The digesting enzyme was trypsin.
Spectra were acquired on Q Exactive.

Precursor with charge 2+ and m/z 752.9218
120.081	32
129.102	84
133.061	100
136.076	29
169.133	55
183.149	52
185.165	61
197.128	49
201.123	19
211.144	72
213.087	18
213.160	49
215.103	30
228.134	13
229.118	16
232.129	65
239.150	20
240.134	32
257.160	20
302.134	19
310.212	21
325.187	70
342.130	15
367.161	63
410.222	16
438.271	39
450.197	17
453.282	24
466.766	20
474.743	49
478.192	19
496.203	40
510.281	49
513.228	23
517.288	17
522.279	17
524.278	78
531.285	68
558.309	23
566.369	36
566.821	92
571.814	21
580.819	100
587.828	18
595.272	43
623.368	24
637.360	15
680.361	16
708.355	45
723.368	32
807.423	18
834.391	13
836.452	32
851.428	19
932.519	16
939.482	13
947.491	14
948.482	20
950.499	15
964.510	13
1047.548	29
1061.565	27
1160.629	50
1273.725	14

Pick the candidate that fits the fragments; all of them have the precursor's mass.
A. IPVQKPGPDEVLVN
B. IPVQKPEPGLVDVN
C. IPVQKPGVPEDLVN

Selected: A, IPVQKPGPDEVLVN.

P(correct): 0.99
Explained peaks: 133.061 y1; 232.129 y2; 939.482 y9; 211.144 b2; 310.212 b3; 438.271 b4; 566.369 b5; 932.519 b9; 466.766 b9++; 1061.565 b10; 531.285 b10++; 1160.629 b11; 580.819 b11++; 1273.725 b12; 637.360 b12++; 215.103 y2-NH3; 522.279 b10-H2O++; 571.814 b11-H2O++; 183.149 a2; 325.187 internal PVQ; 342.130 internal PDE; 367.161 internal PGPD; 453.282 internal PVQK; 496.203 internal PGPDE; 595.272 internal PGPDEV